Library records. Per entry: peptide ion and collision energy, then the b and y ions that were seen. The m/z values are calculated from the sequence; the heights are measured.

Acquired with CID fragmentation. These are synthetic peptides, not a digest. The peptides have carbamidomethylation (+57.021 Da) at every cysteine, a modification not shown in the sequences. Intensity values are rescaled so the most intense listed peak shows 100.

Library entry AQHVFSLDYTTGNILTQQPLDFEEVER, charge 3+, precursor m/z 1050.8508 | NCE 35
403.23   3 = y3
436.23   1 = b4
532.27   3 = y4
567.28   3 = y9++
583.30   4 = b5
631.31   3 = y10++
661.32   6 = y5
670.33   2 = b6
695.34   1 = y11++
717.84   5 = b13++
745.86   3 = y12++
774.38   11 = b14++
783.41   4 = b7
802.40   6 = y13++
808.38   14 = y6
830.92   8 = b15++
858.94   5 = y14++
881.44   4 = b16++
898.44   5 = b8
915.97   5 = y15++
923.41   13 = y7
944.48   10 = y16++
945.47   13 = b17++
995.00   3 = y17++
1009.50   63 = b18++
1036.49   5 = y8
1061.51   4 = b9
1114.57   6 = b20++
1127.06   2 = y19++
1133.55   100 = y9
1162.55   6 = b10
1172.08   10 = b21++
1184.57   2 = y20++
1241.11   2 = y21++
1245.62   9 = b22++
1261.61   27 = y10
1263.60   6 = b11
1284.63   2 = y22++
1310.14   4 = b23++
1320.62   2 = b12
1358.16   1 = y23++
1374.66   5 = b24++
1389.66   12 = y11
1424.20   8 = b25++
1434.66   6 = b13
1476.22   1 = y25++
1488.72   7 = b26++
1490.71   16 = y12
1547.75   7 = b14
1603.80   10 = y13
1660.83   7 = b15
1761.88   3 = b16
1889.94   2 = b17

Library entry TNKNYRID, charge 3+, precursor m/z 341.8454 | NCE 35
134.04   23 = y1
216.10   8 = b2
229.62   6 = b4++
247.13   16 = y2
283.65   16 = y4++
311.15   7 = b5++
389.20   23 = b6++
403.23   32 = y3
404.72   46 = y6++
445.75   42 = b7++
458.24   4 = b4
461.74   100 = y7++
566.29   13 = y4
680.34   4 = y5

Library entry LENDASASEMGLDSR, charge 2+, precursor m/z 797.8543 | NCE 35
243.13   4 = b2
262.15   20 = y2
357.18   4 = b3
377.18   21 = y3
472.20   12 = b4
490.26   10 = y4
526.74   7 = y10++
543.24   16 = b5
547.28   54 = y5
619.77   2 = y12++
630.27   10 = b6
676.79   20 = y13++
678.32   49 = y6
701.31   12 = b7
741.31   5 = y14++
788.34   41 = b8
807.37   32 = y7
894.40   98 = y8
917.38   13 = b9
965.44   66 = y9
1048.43   16 = b10
1052.47   100 = y10
1105.45   8 = b11
1123.50   29 = y11
1218.53   13 = b12
1238.53   11 = y12
1333.56   18 = b13
1352.57   16 = y13
1420.59   3 = b14

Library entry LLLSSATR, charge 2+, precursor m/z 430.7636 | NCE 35
227.18   42 = b2
276.17   2 = y2
317.68   4 = y6++
340.26   11 = b3
347.20   4 = y3
514.32   2 = b5
521.27   30 = y5
634.35   100 = y6
747.44   2 = y7

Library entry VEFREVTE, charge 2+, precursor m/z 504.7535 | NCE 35
148.06   13 = y1
229.12   36 = b2
249.11   64 = y2
331.17   2 = b5++
348.18   2 = y3
376.19   3 = b3
380.70   3 = b6++
390.70   1 = y6++
431.23   27 = b7++
455.22   4 = y7++
477.22   6 = y4
532.29   6 = b4
633.32   11 = y5
661.33   5 = b5
760.40   100 = b6
780.39   92 = y6
861.45   62 = b7
909.43   5 = y7

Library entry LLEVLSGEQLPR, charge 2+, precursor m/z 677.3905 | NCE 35
227.18   8 = b2
272.17   48 = y2
356.22   13 = b3
385.26   21 = y3
450.25   2 = y8++
455.29   25 = b4
499.79   1 = y9++
513.31   18 = y4
564.31   14 = y10++
568.37   37 = b5
620.85   4 = y11++
642.36   15 = y5
655.40   31 = b6
699.38   71 = y6
712.42   6 = b7
786.41   100 = y7
841.47   11 = b8
899.49   49 = y8
969.53   21 = b9
998.56   20 = y9
1082.61   63 = b10
1127.61   12 = y10
1179.66   2 = b11

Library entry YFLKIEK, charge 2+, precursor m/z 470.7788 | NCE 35
147.11   3 = y1
276.16   2 = y2
311.14   24 = b2
389.24   19 = y3
424.22   4 = b3
517.33   15 = y4
552.32   2 = b4
630.42   100 = y5
665.40   4 = b5
777.49   16 = y6
794.44   16 = b6

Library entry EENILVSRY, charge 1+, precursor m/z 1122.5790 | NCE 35
373.14   3 = b3
425.21   5 = y3
486.22   8 = b4
524.28   5 = y4
599.30   10 = b5
637.37   6 = y5
698.37   10 = b6
750.45   10 = y6
785.40   3 = b7
864.49   100 = y7
941.51   68 = b8
993.54   65 = y8

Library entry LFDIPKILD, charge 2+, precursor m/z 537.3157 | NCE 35
247.13   17 = y2
261.16   43 = b2
293.18   11 = y5++
360.21   6 = y3
376.19   54 = b3
407.24   11 = y7++
414.25   3 = b7++
470.80   2 = b8++
480.77   22 = y8++
489.27   3 = b4
586.32   4 = b5
698.44   78 = y6
714.42   8 = b6
813.47   100 = y7
827.50   24 = b7
960.54   7 = y8

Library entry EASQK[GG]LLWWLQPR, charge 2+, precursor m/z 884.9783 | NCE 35
272.17   30 = y2
400.23   41 = y3
513.31   34 = y4
658.32   6 = b5
677.39   4 = y9++
685.37   4 = b10++
699.39   100 = y5
741.42   5 = y10++
771.40   11 = b6
784.94   18 = y11++
820.46   4 = y12++
998.56   36 = y7
1070.56   36 = b8
1111.64   23 = y8
1256.64   12 = b9
1353.78   8 = y9
1369.73   25 = b10
1481.84   5 = y10
1497.78   34 = b11

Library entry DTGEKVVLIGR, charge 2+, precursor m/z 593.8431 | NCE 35
217.08   2 = b2
232.14   7 = y2
274.10   1 = b3
345.22   9 = y3
392.77   6 = y7++
403.15   6 = b4
457.30   2 = y8++
458.31   19 = y4
485.81   16 = y9++
531.24   2 = b5
536.33   100 = y10++
557.38   43 = y5
630.31   11 = b6
656.45   40 = y6
729.38   5 = b7
784.54   19 = y7
842.46   3 = b8
913.58   2 = y8
955.55   4 = b9
970.60   4 = y9

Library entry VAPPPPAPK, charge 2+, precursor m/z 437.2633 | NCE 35
171.11   1 = b2
352.21   100 = y7++
606.36   1 = y6
703.41   5 = y7